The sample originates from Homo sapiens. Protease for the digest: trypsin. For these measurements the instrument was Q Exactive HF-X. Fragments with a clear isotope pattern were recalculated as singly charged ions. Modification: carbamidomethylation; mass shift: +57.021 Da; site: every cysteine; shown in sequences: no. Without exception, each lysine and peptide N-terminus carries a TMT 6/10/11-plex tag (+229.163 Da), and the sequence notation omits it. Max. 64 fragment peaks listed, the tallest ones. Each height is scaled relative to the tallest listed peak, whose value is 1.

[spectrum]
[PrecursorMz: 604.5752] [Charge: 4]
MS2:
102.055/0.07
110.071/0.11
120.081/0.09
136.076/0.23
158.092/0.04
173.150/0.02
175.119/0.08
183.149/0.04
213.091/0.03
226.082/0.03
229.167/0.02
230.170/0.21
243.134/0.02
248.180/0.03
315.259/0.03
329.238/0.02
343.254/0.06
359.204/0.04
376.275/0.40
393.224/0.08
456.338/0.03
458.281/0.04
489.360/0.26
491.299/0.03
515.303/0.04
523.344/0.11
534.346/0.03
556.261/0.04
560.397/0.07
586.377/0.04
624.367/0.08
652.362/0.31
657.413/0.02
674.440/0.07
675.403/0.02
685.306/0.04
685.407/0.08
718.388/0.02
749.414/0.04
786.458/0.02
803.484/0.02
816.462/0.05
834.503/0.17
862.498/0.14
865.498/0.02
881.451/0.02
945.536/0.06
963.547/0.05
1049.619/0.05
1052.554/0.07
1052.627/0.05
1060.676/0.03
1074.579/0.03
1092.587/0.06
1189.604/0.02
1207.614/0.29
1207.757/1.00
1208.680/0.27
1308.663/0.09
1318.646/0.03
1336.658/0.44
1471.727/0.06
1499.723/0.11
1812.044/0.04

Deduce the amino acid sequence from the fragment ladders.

Precursor m/z 604.5752 at 4+ works out to 2414.272 Da neutral mass.

In the y series, reading runs from the C-terminus and begins at water plus a proton (19.018):
y1 376.275: +357.257 = K(+229.16)
y2 489.360: +113.085 = L/I
y3 560.397: +71.037 = A
y4 674.440: +114.043 = N
y5 803.484: +129.044 = E
y ion 1208.680: +405.196 = a gap of unknown composition
From the final y ion to the whole peptide (MH+): 1206.60 = a gap of unknown composition

b ions: N-terminus first, starting mass one proton (1.007):
b1 343.254: +342.247 = L/I with the terminal +229.16
b2 458.281: +115.027 = D
b3 515.303: +57.022 = G
b4 652.362: +137.059 = H
b5 749.414: +97.052 = P
b6 862.498: +113.084 = L/I
b7 963.547: +101.049 = T
b8 1092.587: +129.040 = E
b9 1207.614: +115.027 = D
b10 1336.658: +129.044 = E
b11 1499.723: +163.065 = Y

Between the cleavages of b 1499.723 and y 803.484, by the precursor mass: 113.08 = L/I

The spectrum is assigned to LDGHPITEDEYLENALK, calculated mass 2414.274 Da. Telling L from I takes more than these masses.

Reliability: 0.99
Identified fragments: {"y1": 376.28, "y2": 489.36, "y3": 560.40, "y4": 674.44, "y5": 803.48, "y8": 1208.68, "b1": 343.25, "b2": 458.28, "b3": 515.30, "b4": 652.36, "b5": 749.41, "b6": 862.50, "b7": 963.55, "b8": 1092.59, "b9": 1207.61, "b10": 1336.66, "b11": 1499.72, "y4-NH3": 657.41, "y5-NH3": 786.46, "b7-H2O": 945.54, "b8-H2O": 1074.58, "b9-H2O": 1189.60, "b10-H2O": 1318.65, "a1": 315.26, "a4": 624.37, "a6": 834.50, "a10": 1308.66, "a11": 1471.73, "int(LE)": 243.13, "int(PITED)": 556.26, "int(PITEDE)": 685.31, "immonium E": 102.06, "immonium H": 110.07, "immonium Y": 136.08, "tag ion": 230.17}